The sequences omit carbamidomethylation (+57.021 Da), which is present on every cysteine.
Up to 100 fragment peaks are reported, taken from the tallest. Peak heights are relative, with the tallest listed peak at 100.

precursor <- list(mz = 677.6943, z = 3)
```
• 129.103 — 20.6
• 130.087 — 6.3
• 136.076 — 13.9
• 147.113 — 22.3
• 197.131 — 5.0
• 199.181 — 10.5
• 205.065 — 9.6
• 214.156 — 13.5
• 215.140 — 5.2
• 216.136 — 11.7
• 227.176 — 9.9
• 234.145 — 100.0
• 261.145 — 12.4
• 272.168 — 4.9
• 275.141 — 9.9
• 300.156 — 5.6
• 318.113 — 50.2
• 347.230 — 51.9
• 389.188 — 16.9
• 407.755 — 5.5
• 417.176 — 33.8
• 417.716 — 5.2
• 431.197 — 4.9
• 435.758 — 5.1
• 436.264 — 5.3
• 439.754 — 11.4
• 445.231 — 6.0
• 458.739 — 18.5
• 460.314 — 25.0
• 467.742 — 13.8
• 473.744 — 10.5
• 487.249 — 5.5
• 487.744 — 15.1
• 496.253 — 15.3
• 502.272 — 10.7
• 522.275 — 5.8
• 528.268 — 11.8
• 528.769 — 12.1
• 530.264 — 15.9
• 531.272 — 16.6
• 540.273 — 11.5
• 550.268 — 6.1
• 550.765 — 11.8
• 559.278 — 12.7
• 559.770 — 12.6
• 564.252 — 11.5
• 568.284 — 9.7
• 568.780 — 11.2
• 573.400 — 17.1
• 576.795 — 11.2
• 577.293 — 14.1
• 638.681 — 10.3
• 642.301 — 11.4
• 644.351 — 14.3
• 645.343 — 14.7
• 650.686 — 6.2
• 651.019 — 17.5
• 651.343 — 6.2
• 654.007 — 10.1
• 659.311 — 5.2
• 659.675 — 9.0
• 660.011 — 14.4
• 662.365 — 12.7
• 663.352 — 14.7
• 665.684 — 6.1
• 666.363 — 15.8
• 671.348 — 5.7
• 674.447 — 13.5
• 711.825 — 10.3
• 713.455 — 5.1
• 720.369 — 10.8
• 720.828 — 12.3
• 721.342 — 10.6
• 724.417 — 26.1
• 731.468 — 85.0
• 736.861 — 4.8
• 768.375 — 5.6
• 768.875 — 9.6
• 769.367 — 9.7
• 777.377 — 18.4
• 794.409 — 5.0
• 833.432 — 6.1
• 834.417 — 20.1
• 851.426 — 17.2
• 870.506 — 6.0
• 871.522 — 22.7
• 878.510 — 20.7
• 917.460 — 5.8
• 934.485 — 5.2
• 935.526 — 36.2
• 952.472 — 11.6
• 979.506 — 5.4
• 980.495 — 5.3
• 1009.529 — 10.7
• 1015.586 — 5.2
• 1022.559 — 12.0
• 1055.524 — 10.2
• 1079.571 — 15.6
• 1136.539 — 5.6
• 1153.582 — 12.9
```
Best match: QLTHSLGGGTGSGM[Oxidation]GTLLLSK
Probability correct: 50%
Also possible: QLTHSLGGGTGSGM[Oxidation]GTLLISK - 50%
Measured neutral mass: 2030.061 Da
Peak identities, assuming the first:
ion	m/z
y1	147.113
y2	234.145
y3	347.230
y4	460.314
y5	573.400
y6	674.447
y7	731.468
y8	878.510
y8(2+)	439.754
y9	935.526
y10	1022.559
y11	1079.571
b8	794.409
b9	851.426
b10	952.472
b13(2+)	577.293
y1-H2O	129.103
y1-NH3	130.087
y2-H2O	216.136
y7-H2O	713.455
y8-CH4SO(2+)	407.755
y9-CH4SO	871.522
y11-CH4SO	1015.586
b5-NH3	550.268
b5-H2O(2+)	275.141
b6-H2O	662.365
b6-NH3	663.352
b7-NH3	720.369
b9-H2O	833.432
b9-NH3	834.417
b9-NH3(2+)	417.716
b10-H2O	934.485
b10-H2O(2+)	467.742
b11-H2O(2+)	496.253
b13-NH3	1136.539
b13-H2O(2+)	568.284
b13-NH3(2+)	568.780
b16-H2O(2+)	720.828
a2	214.156
internal-LT-H2O	197.131
internal-LL-CO	199.181
internal-GM[Oxidation]	205.065
internal-LT	215.140
internal-LL	227.176

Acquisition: Sample: Homo sapiens. MS2 fragmentation method: HCD.